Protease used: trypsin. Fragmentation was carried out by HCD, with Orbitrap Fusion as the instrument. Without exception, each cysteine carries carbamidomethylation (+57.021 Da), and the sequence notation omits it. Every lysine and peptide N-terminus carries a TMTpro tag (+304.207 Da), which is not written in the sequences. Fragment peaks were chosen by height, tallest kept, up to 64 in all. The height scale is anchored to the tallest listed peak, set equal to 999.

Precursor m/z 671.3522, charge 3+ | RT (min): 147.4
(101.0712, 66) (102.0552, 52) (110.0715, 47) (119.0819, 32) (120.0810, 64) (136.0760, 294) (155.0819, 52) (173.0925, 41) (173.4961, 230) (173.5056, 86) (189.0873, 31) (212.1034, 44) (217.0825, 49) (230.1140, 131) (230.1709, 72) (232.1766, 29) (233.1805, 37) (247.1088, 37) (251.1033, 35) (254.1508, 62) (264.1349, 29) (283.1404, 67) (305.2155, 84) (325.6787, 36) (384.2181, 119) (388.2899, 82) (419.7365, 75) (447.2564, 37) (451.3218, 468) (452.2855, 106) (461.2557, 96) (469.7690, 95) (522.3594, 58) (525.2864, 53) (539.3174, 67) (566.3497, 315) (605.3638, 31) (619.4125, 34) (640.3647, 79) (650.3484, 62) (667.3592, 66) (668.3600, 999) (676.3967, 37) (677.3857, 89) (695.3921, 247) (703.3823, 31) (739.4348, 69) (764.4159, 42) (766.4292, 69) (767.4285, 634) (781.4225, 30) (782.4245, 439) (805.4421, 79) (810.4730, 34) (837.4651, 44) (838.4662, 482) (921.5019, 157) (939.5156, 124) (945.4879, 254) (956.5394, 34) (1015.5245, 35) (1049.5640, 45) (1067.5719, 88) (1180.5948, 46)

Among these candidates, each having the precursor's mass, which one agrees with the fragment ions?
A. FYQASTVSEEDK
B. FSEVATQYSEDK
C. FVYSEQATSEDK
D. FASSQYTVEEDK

FSEVATQYSEDK, option B.

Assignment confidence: high, 99%
Fragment matches: 668.3600 [b3]; 767.4285 [b4]; 838.4662 [b5]; 451.3218 [y1]; 782.4245 [y4]; 566.3497 [y2]; 136.0760 [Y immonium]; 945.4879 [y5]; 695.3921 [y3]; 921.5019 [b6-18]; 230.1140 [int(TQ)]; 939.5156 [b6]; 452.2855 [b1]; 677.3857 [y3-18]; 1067.5719 [b7]; 305.2155 [whole tag]; 640.3647 [a3]; 739.4348 [a4]; 539.3174 [b2]; 101.0712 [Q immonium]; 120.0810 [F immonium]; 650.3484 [b3-18]; 102.0552 [E immonium]; 155.0819 [int(AT-18)]; 217.0825 [int(SE)]; 1049.5640 [b7-18]; 212.1034 [int(TQ-18)]; 764.4159 [y4-18]; 173.0925 [int(AT)]; 251.1033 [int(YS)]; 810.4730 [a5]; 189.0873 [int(SE-28)]